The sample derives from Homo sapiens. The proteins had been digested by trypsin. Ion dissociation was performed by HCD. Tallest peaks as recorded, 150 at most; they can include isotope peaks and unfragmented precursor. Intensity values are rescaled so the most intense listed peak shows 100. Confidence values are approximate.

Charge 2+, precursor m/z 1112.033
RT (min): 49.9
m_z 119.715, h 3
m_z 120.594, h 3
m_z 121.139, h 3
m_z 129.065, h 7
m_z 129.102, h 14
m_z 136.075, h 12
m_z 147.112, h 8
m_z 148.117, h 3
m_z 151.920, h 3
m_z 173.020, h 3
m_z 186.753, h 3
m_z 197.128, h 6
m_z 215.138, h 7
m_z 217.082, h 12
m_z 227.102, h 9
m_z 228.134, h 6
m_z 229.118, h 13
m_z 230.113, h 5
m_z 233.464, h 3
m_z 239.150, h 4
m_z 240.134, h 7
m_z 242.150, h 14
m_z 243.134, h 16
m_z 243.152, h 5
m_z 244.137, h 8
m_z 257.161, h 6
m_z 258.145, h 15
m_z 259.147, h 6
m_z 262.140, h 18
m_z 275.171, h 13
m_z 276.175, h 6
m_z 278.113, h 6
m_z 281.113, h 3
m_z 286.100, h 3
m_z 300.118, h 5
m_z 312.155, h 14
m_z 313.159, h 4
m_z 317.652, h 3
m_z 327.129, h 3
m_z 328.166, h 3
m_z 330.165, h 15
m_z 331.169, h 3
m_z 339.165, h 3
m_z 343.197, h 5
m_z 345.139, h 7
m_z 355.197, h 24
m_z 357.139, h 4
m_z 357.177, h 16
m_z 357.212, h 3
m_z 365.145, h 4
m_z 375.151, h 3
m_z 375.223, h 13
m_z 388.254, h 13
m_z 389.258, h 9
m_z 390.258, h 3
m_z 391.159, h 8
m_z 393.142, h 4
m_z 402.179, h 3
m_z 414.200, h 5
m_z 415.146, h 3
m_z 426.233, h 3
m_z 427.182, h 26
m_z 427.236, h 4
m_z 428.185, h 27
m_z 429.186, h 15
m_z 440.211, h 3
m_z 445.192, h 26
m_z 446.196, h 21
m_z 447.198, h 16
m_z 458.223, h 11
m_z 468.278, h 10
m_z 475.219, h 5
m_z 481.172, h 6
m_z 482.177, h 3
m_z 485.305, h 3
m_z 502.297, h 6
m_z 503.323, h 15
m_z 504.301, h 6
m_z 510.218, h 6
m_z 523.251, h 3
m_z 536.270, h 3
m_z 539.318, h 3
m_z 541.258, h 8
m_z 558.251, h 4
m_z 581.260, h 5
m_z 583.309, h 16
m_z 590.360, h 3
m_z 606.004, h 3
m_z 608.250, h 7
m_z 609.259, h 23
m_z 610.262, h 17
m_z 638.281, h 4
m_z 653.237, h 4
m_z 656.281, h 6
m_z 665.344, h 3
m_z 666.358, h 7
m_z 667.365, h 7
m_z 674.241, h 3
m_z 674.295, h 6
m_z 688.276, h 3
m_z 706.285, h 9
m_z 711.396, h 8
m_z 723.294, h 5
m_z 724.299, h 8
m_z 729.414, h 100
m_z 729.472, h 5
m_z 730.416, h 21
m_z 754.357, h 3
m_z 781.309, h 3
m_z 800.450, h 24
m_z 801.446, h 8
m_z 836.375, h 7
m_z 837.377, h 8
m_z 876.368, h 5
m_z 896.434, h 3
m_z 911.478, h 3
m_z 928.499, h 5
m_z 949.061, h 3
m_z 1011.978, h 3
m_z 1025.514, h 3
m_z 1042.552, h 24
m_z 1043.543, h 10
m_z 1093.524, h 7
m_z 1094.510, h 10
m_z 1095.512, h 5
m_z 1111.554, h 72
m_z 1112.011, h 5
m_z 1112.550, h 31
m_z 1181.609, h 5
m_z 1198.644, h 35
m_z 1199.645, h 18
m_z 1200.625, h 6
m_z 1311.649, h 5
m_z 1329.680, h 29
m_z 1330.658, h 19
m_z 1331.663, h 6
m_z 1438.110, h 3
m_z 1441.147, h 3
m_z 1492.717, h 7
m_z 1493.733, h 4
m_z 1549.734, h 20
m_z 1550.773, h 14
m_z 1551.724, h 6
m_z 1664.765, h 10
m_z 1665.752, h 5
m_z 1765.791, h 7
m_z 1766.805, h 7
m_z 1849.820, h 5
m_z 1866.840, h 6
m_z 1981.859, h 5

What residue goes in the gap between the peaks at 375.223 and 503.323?
Spacing 128.100 -> lysine (K), residue mass 128.095.

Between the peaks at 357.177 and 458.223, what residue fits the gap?
The distance between the peaks is 101.046, which fits the residue mass of threonine (T), 101.048.

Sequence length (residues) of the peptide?
21 amino acid residues.

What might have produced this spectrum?
GALDTTDGYMGVNQAPEKLDK - 0.99

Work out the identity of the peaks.
147.112 [y1]; 262.140 [y2]; 375.223 [y3]; 503.323 [y4]; 729.414 [y6]; 800.450 [y7]; 928.499 [y8]; 1042.552 [y9]; 1198.644 [y11]; 1329.680 [y12]; 665.344 [y12++]; 129.065 [b2]; 242.150 [b3]; 357.177 [b4]; 458.223 [b5]; 674.295 [b7]; 129.102 [y1-H2O]; 357.212 [y3-H2O]; 485.305 [y4-H2O]; 711.396 [y6-H2O]; 911.478 [y8-NH3]; 1025.514 [y9-NH3]; 1181.609 [y11-NH3]; 339.165 [b4-H2O]; 440.211 [b5-H2O]; 541.258 [b6-H2O]; 656.281 [b7-H2O]; 876.368 [b9-H2O]; 312.155 [internal LDT-H2O]; 330.165 [internal LDT]; 355.197 [internal PEK]; 375.151 [internal TTDG]; 402.179 [internal MGVN]; 426.233 [internal APEK]; 468.278 [internal PEKL]; 583.309 [internal PEKLD]; 136.075 [imm(Y)]; 243.152 [b3 13C]; 313.159 [internal LDT-H2O 13C]; 331.169 [internal LDT 13C]; 730.416 [y6 13C]; 801.446 [y7 13C]; 1199.645 [y11 13C]

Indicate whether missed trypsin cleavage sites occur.
Yes, 1; the enzyme did not cut after K18.

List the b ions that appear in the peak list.
b2, b3, b4, b5 and b7.

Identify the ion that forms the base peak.
m/z 729.414: y6, the last 6 residues (PEKLDK), charge 1+.

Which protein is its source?
Microtubule-actin cross-linking factor 1, isoforms 1/2/3/4/5 (MACF1, Q9UPN3), residues 3787 to 3807.